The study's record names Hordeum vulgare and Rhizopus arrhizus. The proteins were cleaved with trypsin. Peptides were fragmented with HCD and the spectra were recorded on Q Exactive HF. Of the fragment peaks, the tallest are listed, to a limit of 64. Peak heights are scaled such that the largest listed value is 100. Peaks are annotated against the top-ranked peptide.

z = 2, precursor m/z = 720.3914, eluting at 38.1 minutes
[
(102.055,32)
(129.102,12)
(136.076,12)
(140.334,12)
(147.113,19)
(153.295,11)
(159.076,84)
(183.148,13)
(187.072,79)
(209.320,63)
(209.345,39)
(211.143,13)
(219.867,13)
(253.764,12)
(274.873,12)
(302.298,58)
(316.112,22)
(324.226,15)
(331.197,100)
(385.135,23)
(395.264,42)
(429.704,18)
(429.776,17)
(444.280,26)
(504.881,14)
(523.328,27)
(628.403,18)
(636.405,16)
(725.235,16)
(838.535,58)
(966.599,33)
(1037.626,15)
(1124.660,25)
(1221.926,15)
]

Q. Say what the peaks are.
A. 147.11 y1 +K, 331.20 y3 +PS, 444.28 y4 +L, 628.40 y6 +LA, 838.54 y8 +PI, 966.60 y10 +GA, 1037.63 y11 +A, 1124.66 y12 +S, 187.07 b2 +DA, 316.11 b3 +E, 129.10 y1-H2O, 385.14 b4-H2O, 159.08 a2, 183.15 internal PI-CO, 211.14 internal PI, 324.23 internal PIL, 395.26 internal APIL, 102.06 imm. E

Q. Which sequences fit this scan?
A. DAESAGAPILALPSK, very high

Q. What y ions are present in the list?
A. y1, y3, y4, y6, y8, y10, y11 and y12.